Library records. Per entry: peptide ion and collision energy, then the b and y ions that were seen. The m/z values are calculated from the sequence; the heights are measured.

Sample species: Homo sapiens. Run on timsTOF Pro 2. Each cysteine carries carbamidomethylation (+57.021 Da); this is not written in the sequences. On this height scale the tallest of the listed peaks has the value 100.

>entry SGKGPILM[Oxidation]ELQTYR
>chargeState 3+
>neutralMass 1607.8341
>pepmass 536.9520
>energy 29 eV
(273.156 59) b3; (330.177 31) b4; (338.182 90) y2; (400.720 56) b8^2; (439.230 37) y3
(465.242 40) b9^2; (478.729 39) y7^2; (521.784 57) b10^2; (540.314 74) b6; (567.289 73) y4
(653.398 58) b7; (668.850 48) y11^2; (680.373 100) y5; (732.898 42) y12^2; (800.433 61) b8
(809.415 60) y6; (929.476 80) b9; (956.451 58) y7; (1042.560 41) b10; (1069.535 7) y8
END

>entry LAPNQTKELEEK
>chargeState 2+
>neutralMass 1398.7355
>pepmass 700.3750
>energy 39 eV
(405.198 81) y3; (518.282 39) y4; (625.330 54) b6; (647.325 61) y5; (775.420 100) y6
(876.467 81) y7; (882.468 70) b8; (1004.526 30) y8; (1124.595 64) b10; (1215.622 51) y10
(1253.637 51) b11
END

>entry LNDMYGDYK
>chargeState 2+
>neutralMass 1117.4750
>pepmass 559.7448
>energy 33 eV
(310.176 43) y2; (343.161 68) b3; (425.203 62) y3; (474.202 71) b4; (482.225 64) y4
(645.288 98) y5; (776.328 50) y6; (891.355 100) y7; (1005.398 61) y8
END

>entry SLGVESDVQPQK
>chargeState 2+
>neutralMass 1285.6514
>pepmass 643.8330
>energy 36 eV
(357.213 86) b4; (372.224 45) y3; (486.256 77) b5; (599.351 86) y5; (688.315 65) b7
(714.378 62) y6; (801.410 85) y7; (930.453 100) y8; (1086.543 96) y10
END

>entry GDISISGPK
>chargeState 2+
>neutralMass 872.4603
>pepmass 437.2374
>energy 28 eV
(244.166 27) y2; (301.187 29) y3; (388.219 26) y4; (501.303 21) y5; (588.335 100) y6
(701.419 21) y7; (727.362 29) b8
END